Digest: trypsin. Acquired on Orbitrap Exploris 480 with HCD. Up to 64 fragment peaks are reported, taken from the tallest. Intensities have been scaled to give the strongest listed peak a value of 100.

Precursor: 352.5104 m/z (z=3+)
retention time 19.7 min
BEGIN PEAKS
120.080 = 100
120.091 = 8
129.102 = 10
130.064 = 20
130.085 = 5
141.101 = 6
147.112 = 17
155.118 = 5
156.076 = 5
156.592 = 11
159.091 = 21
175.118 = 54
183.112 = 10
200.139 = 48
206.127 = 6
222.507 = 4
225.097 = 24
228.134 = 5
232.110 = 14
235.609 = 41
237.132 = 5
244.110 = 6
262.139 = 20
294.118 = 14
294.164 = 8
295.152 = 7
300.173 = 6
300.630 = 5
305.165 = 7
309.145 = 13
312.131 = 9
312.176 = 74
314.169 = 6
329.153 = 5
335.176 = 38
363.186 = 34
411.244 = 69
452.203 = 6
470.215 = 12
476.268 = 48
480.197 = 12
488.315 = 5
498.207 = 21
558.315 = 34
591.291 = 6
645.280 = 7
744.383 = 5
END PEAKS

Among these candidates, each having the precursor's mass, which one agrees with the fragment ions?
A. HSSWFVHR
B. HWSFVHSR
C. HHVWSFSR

HSSWFVHR (A). Series b and y, matched ions: 11 for A, 1 for B and 1 for C.

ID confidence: 0.99
Assignments: 120.080 [Imm-F] | 156.592 [y2++] | 159.091 [Imm-W] | 175.118 [y1] | 206.127 [y3++] | 225.097 [b2] | 237.132 [int(VH)] | 294.118 [b3-H2O] | 294.164 [y2-H2O] | 295.152 [y2-NH3] | 312.131 [b3] | 312.176 [y2] | 411.244 [y3] | 470.215 [a4] | 480.197 [b4-H2O] | 498.207 [b4] | 558.315 [y4] | 645.280 [b5] | 744.383 [y5]